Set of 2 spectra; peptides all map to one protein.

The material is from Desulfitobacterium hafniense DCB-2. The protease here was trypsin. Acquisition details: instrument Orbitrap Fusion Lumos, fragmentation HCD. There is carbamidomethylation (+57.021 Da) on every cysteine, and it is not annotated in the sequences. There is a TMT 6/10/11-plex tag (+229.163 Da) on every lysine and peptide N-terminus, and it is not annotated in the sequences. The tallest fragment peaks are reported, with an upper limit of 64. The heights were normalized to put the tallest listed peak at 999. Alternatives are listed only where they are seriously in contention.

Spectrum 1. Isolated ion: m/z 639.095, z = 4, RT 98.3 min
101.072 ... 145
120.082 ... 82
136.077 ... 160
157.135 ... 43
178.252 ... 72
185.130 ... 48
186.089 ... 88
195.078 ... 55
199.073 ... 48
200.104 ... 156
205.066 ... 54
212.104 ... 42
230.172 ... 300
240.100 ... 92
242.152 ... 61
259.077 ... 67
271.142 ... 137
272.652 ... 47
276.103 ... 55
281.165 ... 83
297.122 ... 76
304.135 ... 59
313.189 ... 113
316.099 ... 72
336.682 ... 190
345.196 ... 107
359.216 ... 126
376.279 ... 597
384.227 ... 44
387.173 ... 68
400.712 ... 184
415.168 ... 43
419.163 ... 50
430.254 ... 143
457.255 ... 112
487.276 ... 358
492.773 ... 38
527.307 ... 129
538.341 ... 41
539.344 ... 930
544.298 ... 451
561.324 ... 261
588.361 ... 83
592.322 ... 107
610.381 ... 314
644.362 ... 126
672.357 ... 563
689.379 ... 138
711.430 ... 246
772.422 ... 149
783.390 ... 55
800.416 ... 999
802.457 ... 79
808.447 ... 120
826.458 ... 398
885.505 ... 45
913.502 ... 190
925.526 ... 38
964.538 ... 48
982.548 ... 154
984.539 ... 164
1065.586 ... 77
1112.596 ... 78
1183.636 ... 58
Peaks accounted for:
m/z 376.279: y1
m/z 539.344: y2
m/z 610.381: y3
m/z 711.430: y4
m/z 826.458: y5
m/z 925.526: y6
m/z 982.548: y7
m/z 359.216: b1
m/z 430.254: b2
m/z 487.276: b3
m/z 544.298: b4
m/z 672.357: b5
m/z 800.416: b6
m/z 913.502: b7
m/z 984.539: b8
m/z 1112.596: b9
m/z 1183.636: b10
m/z 808.447: y5-H2O
m/z 964.538: y7-H2O
m/z 1065.586: y8-CH4SO
m/z 783.390: b6-NH3
m/z 644.362: a5
m/z 772.422: a6
m/z 885.505: a7
m/z 157.135: internal IA-CO
m/z 185.130: internal IA
m/z 186.089: internal GQ
m/z 200.104: internal AQ
m/z 205.066: internal M(+15.99)G
m/z 242.152: internal QI
m/z 271.142: internal AQA
m/z 276.103: internal QM(+15.99)
m/z 304.135: internal M(+15.99)GV
m/z 313.189: internal QIA
m/z 384.227: internal IAQA
m/z 419.163: internal M(+15.99)GVD
m/z 101.072: immonium Q
m/z 136.077: immonium Y
m/z 230.172: whole tag
Putative peptide: EAGGQQIAQALQM(+15.99)GVDTAYK (prob. 0.99)

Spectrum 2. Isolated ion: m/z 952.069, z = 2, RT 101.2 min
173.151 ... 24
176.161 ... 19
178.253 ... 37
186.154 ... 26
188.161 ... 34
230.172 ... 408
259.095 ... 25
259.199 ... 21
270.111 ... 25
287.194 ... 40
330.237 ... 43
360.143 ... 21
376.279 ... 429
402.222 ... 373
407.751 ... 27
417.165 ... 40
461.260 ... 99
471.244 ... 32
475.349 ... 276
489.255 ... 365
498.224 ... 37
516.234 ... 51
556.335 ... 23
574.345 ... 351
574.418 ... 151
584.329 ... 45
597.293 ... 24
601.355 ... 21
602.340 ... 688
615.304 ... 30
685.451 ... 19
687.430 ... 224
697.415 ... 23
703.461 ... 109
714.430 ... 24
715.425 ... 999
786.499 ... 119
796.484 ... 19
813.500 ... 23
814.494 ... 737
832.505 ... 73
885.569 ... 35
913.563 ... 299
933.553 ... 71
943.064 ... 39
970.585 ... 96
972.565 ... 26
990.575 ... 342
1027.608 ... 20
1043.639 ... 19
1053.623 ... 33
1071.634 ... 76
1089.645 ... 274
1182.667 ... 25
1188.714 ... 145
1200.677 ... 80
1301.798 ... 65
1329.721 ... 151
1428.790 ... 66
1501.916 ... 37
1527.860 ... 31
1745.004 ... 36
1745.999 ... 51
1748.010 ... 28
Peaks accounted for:
m/z 376.279: y1
m/z 475.349: y2
m/z 574.418: y3
m/z 703.461: y4
m/z 832.505: y5
m/z 933.553: y6
m/z 990.575: y7
m/z 1089.645: y8
m/z 1188.714: y9
m/z 1301.798: y10
m/z 1501.916: y12
m/z 287.194: b1
m/z 402.222: b2
m/z 489.255: b3
m/z 602.340: b4
m/z 715.425: b5
m/z 814.494: b6
m/z 913.563: b7
m/z 970.585: b8
m/z 1071.634: b9
m/z 1200.677: b10
m/z 1329.721: b11
m/z 1428.790: b12
m/z 1527.860: b13
m/z 685.451: y4-H2O
m/z 972.565: y7-H2O
m/z 471.244: b3-H2O
m/z 584.329: b4-H2O
m/z 697.415: b5-H2O
m/z 796.484: b6-H2O
m/z 1053.623: b9-H2O
m/z 1182.667: b10-H2O
m/z 259.199: a1
m/z 461.260: a3
m/z 574.345: a4
m/z 687.430: a5
m/z 786.499: a6
m/z 885.569: a7
m/z 1043.639: a9
m/z 943.064: precursor-H2O++
m/z 259.095: internal EE
m/z 360.143: internal TEE
m/z 417.165: internal GTEE
m/z 230.172: whole tag
Putative peptide: GDSLLVVGTEEVVK (prob. 0.99)

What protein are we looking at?
Dak phosphatase (Dhaf_3837, B8FS65).

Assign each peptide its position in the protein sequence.
EAGGQQIAQALQMGVDTAYK (107-126), GDSLLVVGTEEVVK (264-277).

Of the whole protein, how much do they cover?
34 of 560 residues (6%).